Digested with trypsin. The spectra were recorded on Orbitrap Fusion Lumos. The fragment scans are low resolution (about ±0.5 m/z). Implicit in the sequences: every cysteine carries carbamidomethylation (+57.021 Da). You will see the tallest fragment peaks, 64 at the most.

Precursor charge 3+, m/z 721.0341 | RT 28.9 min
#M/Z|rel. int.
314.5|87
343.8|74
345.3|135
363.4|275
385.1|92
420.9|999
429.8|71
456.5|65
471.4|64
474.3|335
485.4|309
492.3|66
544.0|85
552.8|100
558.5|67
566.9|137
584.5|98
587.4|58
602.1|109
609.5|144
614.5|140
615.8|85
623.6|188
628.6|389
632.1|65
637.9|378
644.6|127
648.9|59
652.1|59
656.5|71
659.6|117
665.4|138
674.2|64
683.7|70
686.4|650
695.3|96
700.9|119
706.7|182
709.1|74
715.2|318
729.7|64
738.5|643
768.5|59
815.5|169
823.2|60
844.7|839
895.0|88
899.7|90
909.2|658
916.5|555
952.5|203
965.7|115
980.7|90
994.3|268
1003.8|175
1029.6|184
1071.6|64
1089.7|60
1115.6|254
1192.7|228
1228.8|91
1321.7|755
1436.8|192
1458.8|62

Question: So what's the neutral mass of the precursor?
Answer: Neutral mass = 3 × (m/z − 1.00728) = 2160.080 Da.

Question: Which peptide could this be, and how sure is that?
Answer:
  IALRRDDEYITEPDEIGR: 99%

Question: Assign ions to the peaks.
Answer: y3 at 345.3 | y4 at 474.3 | y6 at 686.4 | y6^2 at 343.8 | y7 at 815.5 | y8 at 916.5 | y9 at 1029.6 | y10 at 1192.7 | y11 at 1321.7 | y12 at 1436.8 | y17^3 at 683.7 | b6^2 at 363.4 | b7^2 at 420.9 | b8^2 at 485.4 | b9^2 at 566.9 | b10^2 at 623.6 | b11^2 at 674.2 | b12^2 at 738.5 | b14^2 at 844.7 | b15^2 at 909.2 | b16^2 at 965.7 | b17^2 at 994.3 | y4-H2O at 456.5 | b8-NH3 at 952.5 | b9-NH3 at 1115.6 | b10-H2O^2 at 614.5 | b12-NH3 at 1458.8 | prec-H2O^3 at 715.2